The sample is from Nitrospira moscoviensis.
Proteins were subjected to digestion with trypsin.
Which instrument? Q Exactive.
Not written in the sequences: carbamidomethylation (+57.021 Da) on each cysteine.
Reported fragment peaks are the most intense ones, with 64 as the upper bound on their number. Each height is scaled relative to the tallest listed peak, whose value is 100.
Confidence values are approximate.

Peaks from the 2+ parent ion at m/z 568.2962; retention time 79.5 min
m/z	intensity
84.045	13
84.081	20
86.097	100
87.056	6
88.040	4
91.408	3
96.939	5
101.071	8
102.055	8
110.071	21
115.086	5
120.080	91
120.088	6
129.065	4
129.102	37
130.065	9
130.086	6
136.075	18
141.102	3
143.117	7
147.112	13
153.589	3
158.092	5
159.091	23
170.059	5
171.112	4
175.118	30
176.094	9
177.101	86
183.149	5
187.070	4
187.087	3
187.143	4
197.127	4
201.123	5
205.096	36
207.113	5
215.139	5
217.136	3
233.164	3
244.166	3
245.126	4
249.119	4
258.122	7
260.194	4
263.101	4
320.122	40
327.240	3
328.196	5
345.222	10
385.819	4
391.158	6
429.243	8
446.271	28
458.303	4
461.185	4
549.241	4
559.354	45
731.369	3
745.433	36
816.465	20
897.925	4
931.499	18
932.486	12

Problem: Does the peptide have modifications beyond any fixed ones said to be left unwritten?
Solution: The answer is no.

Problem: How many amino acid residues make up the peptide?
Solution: The peptide is 10 residues long.

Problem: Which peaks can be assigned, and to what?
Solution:
* 175.118 = y1
* 345.222 = y3
* 446.271 = y4
* 559.354 = y5
* 745.433 = y6
* 816.465 = y7
* 931.499 = y8
* 205.096 = b2
* 320.122 = b3
* 391.158 = b4
* 158.092 = y1-NH3
* 328.196 = y3-NH3
* 429.243 = y4-NH3
* 187.087 = b2-H2O
* 177.101 = a2
* 143.117 = internal GI-CO
* 171.112 = internal GI
* 187.070 = internal DA
* 187.143 = internal IT-CO
* 197.127 = internal IT-H2O
* 215.139 = internal IT
* 258.122 = internal AW
* 263.101 = internal FD
* 86.097 = Imm-L/I
* 88.040 = Imm-D
* 120.080 = Imm-F
* 159.091 = Imm-W

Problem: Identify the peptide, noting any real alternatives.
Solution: GFDAWITGIR
Certainty: 99%

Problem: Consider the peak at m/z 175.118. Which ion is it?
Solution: The identity of the m/z 175.118 peak is y1: the last residue (R), charge 1+.

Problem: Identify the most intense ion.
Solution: The peak at m/z 86.097 belongs to Imm-L/I, i.e. the immonium ion of leucine or isoleucine.

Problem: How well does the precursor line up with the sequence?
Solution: Calc. m/z 568.2984, error -3.8 ppm.

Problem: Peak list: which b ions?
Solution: b2, b3 and b4.